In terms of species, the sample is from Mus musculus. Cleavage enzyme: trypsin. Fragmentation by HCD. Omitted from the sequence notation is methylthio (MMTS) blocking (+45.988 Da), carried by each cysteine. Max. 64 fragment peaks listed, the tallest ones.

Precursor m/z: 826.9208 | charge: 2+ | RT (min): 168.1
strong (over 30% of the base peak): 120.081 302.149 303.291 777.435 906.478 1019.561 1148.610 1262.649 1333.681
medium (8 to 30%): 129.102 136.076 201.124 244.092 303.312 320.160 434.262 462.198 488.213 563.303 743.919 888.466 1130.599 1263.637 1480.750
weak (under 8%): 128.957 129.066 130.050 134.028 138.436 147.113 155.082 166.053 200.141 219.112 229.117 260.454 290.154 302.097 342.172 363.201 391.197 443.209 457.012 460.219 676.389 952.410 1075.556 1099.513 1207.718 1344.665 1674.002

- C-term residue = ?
  K (lysine).

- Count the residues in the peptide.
  Residues: 15.

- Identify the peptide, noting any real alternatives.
  ATFANEIETIESSLK
Est. probability: 99%

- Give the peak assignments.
  147.11	y1 +K
434.26	y4 +SSL
563.30	y5 +E
676.39	y6 +I
777.44	y7 +T
906.48	y8 +E
1019.56	y9 +I
1148.61	y10 +E
1262.65	y11 +N
1333.68	y12 +A
1480.75	y13 +F
320.16	b3 +ATF
391.20	b4 +A
129.10	y1-H2O
888.47	y8-H2O
1130.60	y10-H2O
155.08	b2-H2O
302.15	b3-H2O
488.21	b5-NH3
363.20	a4
201.12	internal SL
219.11	internal FA
244.09	internal NE
462.20	internal FANE
120.08	immonium F

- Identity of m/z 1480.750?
  The peak at m/z 1480.750 is the ion y13, which here means the last 13 residues (FANEIETIESSLK), charge 1+.